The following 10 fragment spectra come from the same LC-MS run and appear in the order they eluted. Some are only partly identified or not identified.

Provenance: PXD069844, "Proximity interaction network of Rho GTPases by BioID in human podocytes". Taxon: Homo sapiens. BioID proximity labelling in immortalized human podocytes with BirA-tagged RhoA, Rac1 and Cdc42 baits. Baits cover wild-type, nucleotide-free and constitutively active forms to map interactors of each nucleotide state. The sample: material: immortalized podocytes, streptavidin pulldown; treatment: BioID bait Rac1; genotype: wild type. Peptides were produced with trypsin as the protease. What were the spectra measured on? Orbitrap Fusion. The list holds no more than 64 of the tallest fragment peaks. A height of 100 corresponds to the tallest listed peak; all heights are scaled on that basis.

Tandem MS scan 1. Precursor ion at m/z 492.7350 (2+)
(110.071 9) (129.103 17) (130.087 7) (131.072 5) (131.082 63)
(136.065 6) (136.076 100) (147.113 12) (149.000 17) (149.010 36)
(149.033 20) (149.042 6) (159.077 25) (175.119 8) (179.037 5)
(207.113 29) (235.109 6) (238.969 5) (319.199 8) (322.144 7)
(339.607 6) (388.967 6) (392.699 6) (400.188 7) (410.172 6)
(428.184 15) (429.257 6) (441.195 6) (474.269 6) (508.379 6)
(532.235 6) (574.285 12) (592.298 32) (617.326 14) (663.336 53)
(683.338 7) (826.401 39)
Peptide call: SAYAS[Formyl]GTTAK
Confidence in the match: possible
Not ruled out: SAYASGT[Formyl]TAK - unlikely
The peaks do not settle the modification site.
Peak labels (top candidate): y1-H2O at 129.10 | y1-NH3 at 130.09 | a2 at 131.08 | imm Y at 136.08 | y1 at 147.11 | b2 at 159.08 | internal AY-CO at 207.11 | internal AY at 235.11 | y3 at 319.20 | b3 at 322.14 | y6-H2O at 574.29 | y6 at 592.30 | y7 at 663.34 | y8 at 826.40

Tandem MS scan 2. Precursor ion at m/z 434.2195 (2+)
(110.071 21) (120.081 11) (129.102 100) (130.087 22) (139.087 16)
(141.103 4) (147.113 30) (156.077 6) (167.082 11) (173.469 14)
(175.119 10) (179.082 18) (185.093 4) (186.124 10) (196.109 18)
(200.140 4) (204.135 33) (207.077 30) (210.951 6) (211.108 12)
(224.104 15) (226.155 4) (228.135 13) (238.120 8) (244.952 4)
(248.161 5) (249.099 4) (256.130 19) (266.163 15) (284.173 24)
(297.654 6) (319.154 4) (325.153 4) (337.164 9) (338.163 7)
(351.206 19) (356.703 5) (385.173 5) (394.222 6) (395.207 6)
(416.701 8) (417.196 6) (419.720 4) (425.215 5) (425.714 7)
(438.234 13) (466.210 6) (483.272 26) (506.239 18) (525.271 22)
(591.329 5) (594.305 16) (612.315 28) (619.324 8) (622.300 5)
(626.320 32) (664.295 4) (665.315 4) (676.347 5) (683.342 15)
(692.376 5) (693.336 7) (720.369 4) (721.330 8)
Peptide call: [Formyl]-NLEAQHK
Confidence in the match: probable
Modifications: formylation on the N-terminus
Peak labels: imm H at 110.07 | y1-H2O at 129.10 | y1-NH3 at 130.09 | y1 at 147.11 | a2 at 228.14 | b2-H2O at 238.12 | b2 at 256.13 | y2-H2O at 266.16 | y2 at 284.17 | y5-H2O^2+ at 297.65 | internal AQH at 337.16 | b3 at 385.17 | y3-H2O at 394.22 | y3-NH3 at 395.21 | precursor-H2O^2+ at 425.22 | precursor-NH3^2+ at 425.71 | internal EAQH at 466.21 | y4 at 483.27 | y5-H2O at 594.31 | y5 at 612.32 | a6 at 693.34 | b6 at 721.33

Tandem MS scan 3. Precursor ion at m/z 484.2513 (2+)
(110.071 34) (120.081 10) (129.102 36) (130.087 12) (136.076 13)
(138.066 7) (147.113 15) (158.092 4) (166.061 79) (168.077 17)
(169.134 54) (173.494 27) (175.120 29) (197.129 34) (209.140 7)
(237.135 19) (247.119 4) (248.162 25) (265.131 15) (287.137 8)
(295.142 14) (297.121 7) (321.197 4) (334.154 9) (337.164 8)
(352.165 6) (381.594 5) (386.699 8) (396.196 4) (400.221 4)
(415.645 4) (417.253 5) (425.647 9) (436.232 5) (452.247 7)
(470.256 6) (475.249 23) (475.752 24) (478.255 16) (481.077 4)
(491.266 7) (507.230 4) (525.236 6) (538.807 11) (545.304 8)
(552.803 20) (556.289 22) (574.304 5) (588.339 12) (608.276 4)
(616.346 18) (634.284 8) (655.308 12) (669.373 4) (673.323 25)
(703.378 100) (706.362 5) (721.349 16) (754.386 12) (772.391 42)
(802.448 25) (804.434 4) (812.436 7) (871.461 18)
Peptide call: [Formyl]-HVSAQLER
Confidence in the match: probable
Modifications: formylation on the N-terminus
Peak labels: imm H at 110.07 | a1 at 138.07 | y1-NH3 at 158.09 | b1 at 166.06 | y1 at 175.12 | a2 at 237.14 | b2-H2O at 247.12 | b2 at 265.13 | y2-NH3 at 287.14 | b3-H2O at 334.15 | b3 at 352.17 | y3-NH3 at 400.22 | y3 at 417.25 | precursor-H2O^2+ at 475.25 | precursor-H2O^2+ isotope at 475.75 | y4 at 545.30 | y5 at 616.35 | y6 at 703.38 | y7 at 802.45

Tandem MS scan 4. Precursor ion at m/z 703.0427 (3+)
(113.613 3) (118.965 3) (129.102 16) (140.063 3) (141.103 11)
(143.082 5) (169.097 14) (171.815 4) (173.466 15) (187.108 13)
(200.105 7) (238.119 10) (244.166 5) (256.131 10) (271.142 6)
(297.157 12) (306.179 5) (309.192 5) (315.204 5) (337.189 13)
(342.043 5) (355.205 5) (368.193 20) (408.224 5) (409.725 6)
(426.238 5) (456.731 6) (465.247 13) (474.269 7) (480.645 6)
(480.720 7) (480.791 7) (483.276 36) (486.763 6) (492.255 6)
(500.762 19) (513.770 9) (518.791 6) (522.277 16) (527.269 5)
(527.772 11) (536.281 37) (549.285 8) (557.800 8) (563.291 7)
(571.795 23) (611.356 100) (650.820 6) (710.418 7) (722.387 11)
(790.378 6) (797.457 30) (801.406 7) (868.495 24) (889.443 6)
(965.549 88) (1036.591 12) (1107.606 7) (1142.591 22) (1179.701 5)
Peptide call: AKDQTK[Carboxymethyl]AQAAAPASVPAQAPK
Confidence in the match: possible
Not ruled out: AK[Carboxymethyl]DQTKAQAAAPASVPAQAPK - unlikely
The peaks do not settle the modification site.
Peak labels (top candidate): y1-H2O at 129.10 | internal AP-CO at 141.10 | internal AA at 143.08 | internal AP at 169.10 | internal SV at 187.11 | internal AQ at 200.11 | internal PAS-H2O at 238.12 | y2 at 244.17 | internal PAS at 256.13 | internal AQA at 271.14 | b3-H2O at 297.16 | y6^2+ at 306.18 | y3 at 315.20 | internal PAQA at 368.19 | y4-NH3 at 426.24 | b8-NH3^2+ at 456.73 | internal PAQAP at 465.25 | y10-H2O^2+ at 474.27 | y10^2+ at 483.28 | b9^2+ at 500.76 | y11^2+ at 518.79 | b10-H2O^2+ at 527.27 | b10-NH3^2+ at 527.77 | b10^2+ at 536.28 | b11-NH3^2+ at 563.29 | b11^2+ at 571.80 | y6 at 611.36 | y7 at 710.42 | y8 at 797.46 | b7 at 801.41 | y9 at 868.50 | y10 at 965.55 | y11 at 1036.59 | y12 at 1107.61 | b11 at 1142.59

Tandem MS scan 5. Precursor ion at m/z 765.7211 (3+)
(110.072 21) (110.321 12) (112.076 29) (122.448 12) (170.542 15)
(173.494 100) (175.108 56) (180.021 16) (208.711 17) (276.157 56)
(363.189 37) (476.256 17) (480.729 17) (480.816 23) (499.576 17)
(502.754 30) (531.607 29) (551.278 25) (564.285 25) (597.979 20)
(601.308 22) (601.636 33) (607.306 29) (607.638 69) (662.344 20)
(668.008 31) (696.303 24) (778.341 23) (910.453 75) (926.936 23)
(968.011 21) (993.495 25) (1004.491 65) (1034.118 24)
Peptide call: EQDQRPLHPVANPHAEIST[Formyl]K
Confidence in the match: unlikely
Not ruled out: EQDQRPLHPVANPHAEIS[Formyl]TK - unlikely; EQDQRPLHPVANPHAEISTK[Formyl] - unlikely
The peaks do not settle the modification site.
Peak labels (top candidate): imm H at 110.07 | y2 at 276.16 | y3 at 363.19 | b8^2+ at 502.75 | b9^2+ at 551.28 | y8 at 910.45 | b8 at 1004.49

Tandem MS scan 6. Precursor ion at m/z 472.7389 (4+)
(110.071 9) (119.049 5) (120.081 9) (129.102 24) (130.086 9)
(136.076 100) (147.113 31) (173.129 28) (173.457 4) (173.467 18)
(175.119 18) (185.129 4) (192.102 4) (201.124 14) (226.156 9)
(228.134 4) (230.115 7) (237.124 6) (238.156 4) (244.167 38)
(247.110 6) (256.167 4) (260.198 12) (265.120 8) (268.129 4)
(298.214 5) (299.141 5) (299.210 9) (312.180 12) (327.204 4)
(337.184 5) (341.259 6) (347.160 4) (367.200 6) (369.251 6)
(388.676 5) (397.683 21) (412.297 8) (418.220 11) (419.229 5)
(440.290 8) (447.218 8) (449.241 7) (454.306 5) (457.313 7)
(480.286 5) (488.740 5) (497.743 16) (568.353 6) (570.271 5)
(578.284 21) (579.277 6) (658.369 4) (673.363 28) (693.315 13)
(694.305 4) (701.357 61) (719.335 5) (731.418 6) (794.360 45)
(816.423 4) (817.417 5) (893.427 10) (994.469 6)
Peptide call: [Formyl]-KVLAQYYTVTDEHHR
Confidence in the match: likely
Peak labels: imm H at 110.07 | a1 at 129.10 | imm Y at 136.08 | internal TV-CO at 173.13 | y1 at 175.12 | b3^2+ at 185.13 | internal TV at 201.12 | internal YT-CO at 237.12 | b2-H2O at 238.16 | internal YT-H2O at 247.11 | b2 at 256.17 | internal YT at 265.12 | y2 at 312.18 | a3 at 341.26 | y5^2+ at 347.16 | b3 at 369.25 | y6-H2O^2+ at 388.68 | y6^2+ at 397.68 | a4 at 412.30 | b4 at 440.29 | y7^2+ at 447.22 | y3 at 449.24 | y8-H2O^2+ at 488.74 | y8^2+ at 497.74 | b5 at 568.35 | y9-H2O^2+ at 570.27 | y4 at 578.28 | y9^2+ at 579.28 | y5 at 693.32 | b6 at 731.42 | y6 at 794.36 | y7 at 893.43 | y8 at 994.47

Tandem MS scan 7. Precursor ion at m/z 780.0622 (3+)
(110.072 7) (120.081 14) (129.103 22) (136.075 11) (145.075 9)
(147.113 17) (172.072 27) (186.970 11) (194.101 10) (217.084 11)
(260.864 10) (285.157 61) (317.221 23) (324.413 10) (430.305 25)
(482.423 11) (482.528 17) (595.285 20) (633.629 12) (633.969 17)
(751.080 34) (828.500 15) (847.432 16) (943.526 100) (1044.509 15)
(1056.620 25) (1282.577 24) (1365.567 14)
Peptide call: NGLLTEHNIC[Carboxymethyl]EIN[Deamidated]GQNVIGLK
Confidence in the match: probable
Modifications: carboxymethylation on C10 and deamidation on N13
Peak labels: imm H at 110.07 | y1-H2O at 129.10 | y1 at 147.11 | b2 at 172.07 | b3 at 285.16 | y3 at 317.22 | y4 at 430.31 | y8 at 828.50 | y15-NH3^2+ at 847.43 | y9 at 943.53 | y10 at 1056.62 | b11 at 1282.58

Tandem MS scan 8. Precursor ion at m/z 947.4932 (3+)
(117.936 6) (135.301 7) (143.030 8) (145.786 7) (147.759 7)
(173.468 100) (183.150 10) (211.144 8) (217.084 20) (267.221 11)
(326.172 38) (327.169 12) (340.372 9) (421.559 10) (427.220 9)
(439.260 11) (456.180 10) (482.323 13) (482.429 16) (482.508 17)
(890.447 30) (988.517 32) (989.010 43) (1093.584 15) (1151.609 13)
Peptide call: SELPLDPLPVPTEEGNPLLK[Biotin]HYR
Confidence in the match: unlikely
Peak labels: b2 at 217.08 | internal PLD at 326.17 | b4 at 427.22 | internal LPLD at 439.26 | y13^2+ at 890.45 | y15^2+ at 988.52 | y15^2+ isotope at 989.01 | y17^2+ at 1093.58

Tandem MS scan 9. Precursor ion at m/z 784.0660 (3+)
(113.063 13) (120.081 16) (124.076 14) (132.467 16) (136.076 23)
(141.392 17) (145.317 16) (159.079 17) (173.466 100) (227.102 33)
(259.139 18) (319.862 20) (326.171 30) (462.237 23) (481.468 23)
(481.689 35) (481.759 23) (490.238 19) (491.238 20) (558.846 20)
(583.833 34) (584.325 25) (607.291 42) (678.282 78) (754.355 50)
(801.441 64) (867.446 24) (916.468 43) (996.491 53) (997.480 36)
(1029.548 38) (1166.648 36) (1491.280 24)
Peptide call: no reliable match

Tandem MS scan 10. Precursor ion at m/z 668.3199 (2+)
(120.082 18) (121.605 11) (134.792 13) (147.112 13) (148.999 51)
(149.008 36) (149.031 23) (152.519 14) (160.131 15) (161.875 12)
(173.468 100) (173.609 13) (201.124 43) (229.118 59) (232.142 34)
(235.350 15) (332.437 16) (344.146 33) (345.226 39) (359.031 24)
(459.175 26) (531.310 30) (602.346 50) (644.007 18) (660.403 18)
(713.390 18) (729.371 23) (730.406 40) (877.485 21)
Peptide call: [Formyl]-SLDDFQAWLGR
Confidence in the match: probable
Modifications: formylation on the N-terminus
Peak labels: imm F at 120.08 | a2 at 201.12 | b2 at 229.12 | y2 at 232.14 | b3 at 344.15 | y3 at 345.23 | b4 at 459.18 | y4 at 531.31 | y5 at 602.35 | y6-NH3 at 713.39 | y6 at 730.41 | y7 at 877.49